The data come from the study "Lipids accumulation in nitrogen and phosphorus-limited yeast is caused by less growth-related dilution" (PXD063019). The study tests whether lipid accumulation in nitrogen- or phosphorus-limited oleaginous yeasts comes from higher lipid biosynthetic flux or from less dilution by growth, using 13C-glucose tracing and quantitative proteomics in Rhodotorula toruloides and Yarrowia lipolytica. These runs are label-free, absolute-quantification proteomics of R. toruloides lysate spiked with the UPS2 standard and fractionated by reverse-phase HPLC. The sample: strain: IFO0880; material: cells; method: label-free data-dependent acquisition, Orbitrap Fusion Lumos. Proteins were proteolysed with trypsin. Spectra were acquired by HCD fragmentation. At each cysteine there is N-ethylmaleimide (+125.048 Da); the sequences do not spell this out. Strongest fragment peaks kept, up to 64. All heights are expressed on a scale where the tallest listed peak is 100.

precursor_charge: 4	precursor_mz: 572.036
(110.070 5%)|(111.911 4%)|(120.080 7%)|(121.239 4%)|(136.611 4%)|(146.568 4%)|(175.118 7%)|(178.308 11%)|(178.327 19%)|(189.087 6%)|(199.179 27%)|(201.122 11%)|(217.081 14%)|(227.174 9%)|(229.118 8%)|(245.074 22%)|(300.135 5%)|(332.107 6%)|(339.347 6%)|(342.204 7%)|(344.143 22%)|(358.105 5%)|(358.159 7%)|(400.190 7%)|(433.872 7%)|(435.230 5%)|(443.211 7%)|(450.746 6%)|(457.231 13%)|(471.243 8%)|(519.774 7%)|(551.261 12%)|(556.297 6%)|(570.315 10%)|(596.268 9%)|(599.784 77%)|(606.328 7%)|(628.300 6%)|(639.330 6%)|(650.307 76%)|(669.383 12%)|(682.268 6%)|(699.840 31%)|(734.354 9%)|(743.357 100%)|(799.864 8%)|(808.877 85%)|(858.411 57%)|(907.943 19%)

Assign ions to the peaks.
175.118 = y1+, 596.268 = y4+, 551.261 = y8++, 599.784 = y9++, 400.190 = y9+++, 650.307 = y10++, 433.872 = y10+++, 699.840 = y11++, 743.357 = y12++, 808.877 = y13++, 858.411 = y14++, 907.943 = y15++, 227.174 = b2+, 342.204 = b3+, 471.243 = b4+, 570.315 = b5+, 669.383 = b6+, 734.354 = y12-H2O++, 799.864 = y13-H2O++, 199.179 = a2+, 201.122 = internal VT, 217.081 = internal DE-CO, 229.118 = internal LD, 245.074 = internal DE, 344.143 = internal DEV, 358.159 = internal LDE, 443.211 = internal DEVV, 457.231 = internal LDEV, 110.070 = imm(H)

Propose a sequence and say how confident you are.
ILDEVVMSVTPPRHDEYER
P(correct): 0.99
Next best: none close

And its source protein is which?
DNA-directed RNA polymerases I and III subunit RPAC1 (FGENESH: predicted gene_13.171, A0A0K3CPU6, Rhodotorula toruloides), residues 749 to 767 (other genes whose proteins hold it: 1).

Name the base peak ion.
That's y12++ at m/z 743.357, in other words the last 12 residues (SVTPPRHDEYER), charge 2+.

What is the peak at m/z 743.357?
m/z: 743.357 | Ion: y12++ | Description: the last 12 residues (SVTPPRHDEYER), charge 2+